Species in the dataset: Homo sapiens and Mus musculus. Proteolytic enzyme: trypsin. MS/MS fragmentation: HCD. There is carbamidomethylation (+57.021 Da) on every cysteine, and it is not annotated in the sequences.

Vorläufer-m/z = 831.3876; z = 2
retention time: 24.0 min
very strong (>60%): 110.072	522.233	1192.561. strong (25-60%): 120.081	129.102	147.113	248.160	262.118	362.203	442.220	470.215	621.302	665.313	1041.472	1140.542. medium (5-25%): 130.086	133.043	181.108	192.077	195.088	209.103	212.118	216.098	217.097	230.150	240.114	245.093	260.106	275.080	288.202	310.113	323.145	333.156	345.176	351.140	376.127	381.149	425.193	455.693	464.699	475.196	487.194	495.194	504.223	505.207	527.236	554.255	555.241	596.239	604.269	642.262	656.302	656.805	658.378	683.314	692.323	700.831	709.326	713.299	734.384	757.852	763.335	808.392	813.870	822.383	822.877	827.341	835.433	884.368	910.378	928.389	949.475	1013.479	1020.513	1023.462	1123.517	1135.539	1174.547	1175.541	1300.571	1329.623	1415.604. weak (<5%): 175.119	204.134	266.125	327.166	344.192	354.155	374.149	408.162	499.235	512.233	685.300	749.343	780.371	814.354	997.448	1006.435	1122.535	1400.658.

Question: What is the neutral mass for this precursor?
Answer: A neutral mass of 1660.761 Da follows from (m/z − 1.00728) × 2.

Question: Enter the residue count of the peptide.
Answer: Number of residues: 15.

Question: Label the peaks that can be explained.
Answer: 147.113 y1 +K, 248.160 y2 +T, 362.203 y3 +N, 522.233 y4 +C, 621.302 y5 +V, 734.384 y6 +I, 835.433 y7 +T, 949.475 y8 +N, 1020.513 y9 +A, 1135.539 y10 +D, 1192.561 y11 +G, 1329.623 y12 +H, 665.313 y12(2+), 1400.658 y13 +A, 700.831 y13(2+), 757.852 y14(2+) +N, 262.118 b2 +FN, 333.156 b3 +A, 470.215 b4 +H, 527.236 b5 +G, 642.262 b6 +D, 713.299 b7 +A, 827.341 b8 +N, 928.389 b9 +T, 464.699 b9(2+), 1041.472 b10 +I, 1140.542 b11 +V, 1300.571 b12 +C, 129.102 y1-18, 130.086 y1-17, 230.150 y2-18, 344.192 y3-18, 345.176 y3-17, 504.223 y4-18, 505.207 y4-17, 604.269 y5-17, 1174.547 y11-18, 1175.541 y11-17, 656.302 y12-18(2+), 656.805 y12-17(2+), 692.323 y13-17(2+), 245.093 b2-17, 910.378 b9-18, 455.693 b9-18(2+), 1023.462 b10-18, 512.233 b10-18(2+), 1122.535 b11-18, 1123.517 b11-17, 442.220 a4, 685.300 a7, 1013.479 a10, 822.383 precursor-18(2+), 822.877 precursor-17(2+), 181.108 internal-AH-28, 195.088 internal-HG, 209.103 internal-AH, 216.098 internal-NT, 260.106 internal-VC, 266.125 internal-AHG, 275.080 internal-CN, 310.113 internal-HGD, 323.145 internal-NAH, 374.149 internal-VCN, 376.127 internal-CNT, 381.149 internal-AHGD, 475.196 internal-VCNT, 110.072 H immonium, 120.081 F immonium, 133.043 C(cam) immonium

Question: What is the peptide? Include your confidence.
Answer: FNAHGDANTIVCNTK
Match confidence: 99%
Lower-ranked matches: nothing close

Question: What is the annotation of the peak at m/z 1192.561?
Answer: m/z 1192.561 represents y11, namely the last 11 residues (GDANTIVCNTK), charge 1+.

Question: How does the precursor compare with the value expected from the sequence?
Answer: We calculate m/z 831.3887, so the error is -1.3 ppm.

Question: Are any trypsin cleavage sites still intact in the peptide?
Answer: Zero missed sites.

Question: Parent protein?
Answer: Galectin-1 (Lgals1, P16045, Mus musculus), residues 50 to 64.